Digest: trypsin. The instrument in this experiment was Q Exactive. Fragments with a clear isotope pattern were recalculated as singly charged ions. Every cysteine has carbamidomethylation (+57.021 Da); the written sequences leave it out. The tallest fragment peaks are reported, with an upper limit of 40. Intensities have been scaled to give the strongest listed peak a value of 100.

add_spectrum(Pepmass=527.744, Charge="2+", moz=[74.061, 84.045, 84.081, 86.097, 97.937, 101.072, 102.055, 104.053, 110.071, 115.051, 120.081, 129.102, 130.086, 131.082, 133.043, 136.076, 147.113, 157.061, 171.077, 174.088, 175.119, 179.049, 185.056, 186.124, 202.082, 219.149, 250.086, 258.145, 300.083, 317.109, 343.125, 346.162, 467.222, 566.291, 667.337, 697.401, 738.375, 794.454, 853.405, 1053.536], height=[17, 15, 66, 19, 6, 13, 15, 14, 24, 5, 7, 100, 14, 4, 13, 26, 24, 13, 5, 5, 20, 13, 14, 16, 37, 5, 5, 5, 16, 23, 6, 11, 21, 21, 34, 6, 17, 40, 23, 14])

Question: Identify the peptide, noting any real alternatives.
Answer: {"SNDATVYER": "99%"}

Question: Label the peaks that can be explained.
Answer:
ion	m/z
Imm-T	74.061
Imm-E-H2O	84.045
Imm-E	102.055
Imm-Y	136.076
a2	174.088
y1	175.119
b2-NH3	185.056
b2	202.082
b3-NH3	300.083
b3	317.109
y3	467.222
y4	566.291
y5	667.337
y6	738.375
y7	853.405

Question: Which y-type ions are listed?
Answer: y1, y3, y4, y5, y6 and y7.

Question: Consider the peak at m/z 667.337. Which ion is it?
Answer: m/z 667.337: y5, the last 5 residues (TVYER), charge 1+.